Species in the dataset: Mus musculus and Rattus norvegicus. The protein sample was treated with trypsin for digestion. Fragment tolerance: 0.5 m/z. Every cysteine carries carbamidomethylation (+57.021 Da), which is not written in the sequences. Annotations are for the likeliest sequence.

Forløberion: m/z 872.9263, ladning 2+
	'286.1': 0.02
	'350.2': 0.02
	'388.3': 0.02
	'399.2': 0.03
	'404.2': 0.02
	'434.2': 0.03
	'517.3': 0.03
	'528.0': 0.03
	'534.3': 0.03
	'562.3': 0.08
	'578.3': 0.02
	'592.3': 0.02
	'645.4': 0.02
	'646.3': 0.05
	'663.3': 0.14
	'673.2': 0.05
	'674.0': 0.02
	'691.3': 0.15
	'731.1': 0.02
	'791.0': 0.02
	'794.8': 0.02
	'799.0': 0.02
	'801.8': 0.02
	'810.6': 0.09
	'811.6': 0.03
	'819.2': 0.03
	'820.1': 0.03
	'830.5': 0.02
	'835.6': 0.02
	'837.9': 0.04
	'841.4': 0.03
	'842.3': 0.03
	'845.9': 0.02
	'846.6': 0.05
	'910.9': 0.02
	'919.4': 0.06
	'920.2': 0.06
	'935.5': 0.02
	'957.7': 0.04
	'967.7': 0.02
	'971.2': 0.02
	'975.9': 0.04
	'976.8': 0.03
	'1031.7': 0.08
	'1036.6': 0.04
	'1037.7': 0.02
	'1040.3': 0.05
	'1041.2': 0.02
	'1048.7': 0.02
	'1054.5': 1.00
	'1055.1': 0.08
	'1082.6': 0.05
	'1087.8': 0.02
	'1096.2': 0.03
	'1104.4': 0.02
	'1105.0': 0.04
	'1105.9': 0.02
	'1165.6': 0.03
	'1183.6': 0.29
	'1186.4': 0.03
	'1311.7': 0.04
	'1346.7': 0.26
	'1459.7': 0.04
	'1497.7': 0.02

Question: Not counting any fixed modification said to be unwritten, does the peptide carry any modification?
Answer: No, nothing to report.

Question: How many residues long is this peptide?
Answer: It has 15 residues.

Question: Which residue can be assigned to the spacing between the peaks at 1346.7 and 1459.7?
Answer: Observed difference: 113.0. Matching residue: leucine or isoleucine (L/I). Residue mass: 113.1.

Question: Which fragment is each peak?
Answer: y(4) at 434.2 | y(6) at 663.3 | y(7) at 810.6 | y(9) at 1054.5 | y(9)++ at 528.0 | y(11) at 1346.7 | y(12) at 1459.7 | y(13)++ at 794.8 | b(4) at 399.2 | b(6) at 691.3 | b(8) at 935.5 | b(9) at 1082.6 | b(11) at 1311.7 | b(13) at 1497.7 | y(6)-NH3 at 646.3 | y(9)-H2O at 1036.6 | b(6)-H2O at 673.2 | a(5) at 534.3 | y(5) or b(5) at 562.3 | y(10) or b(10) at 1183.6 | y(7) isotope at 811.6 | y(9)-H2O isotope at 1037.7

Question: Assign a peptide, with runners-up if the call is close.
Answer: GVEIYEPFFTQGETK, high, 99%

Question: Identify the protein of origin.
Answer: MAM domain-containing glycosylphosphatidylinositol anchor protein 2 (Mdga2, P60755, Mus musculus), residues 185 to 199 (not unique: other genes encoding it, 1).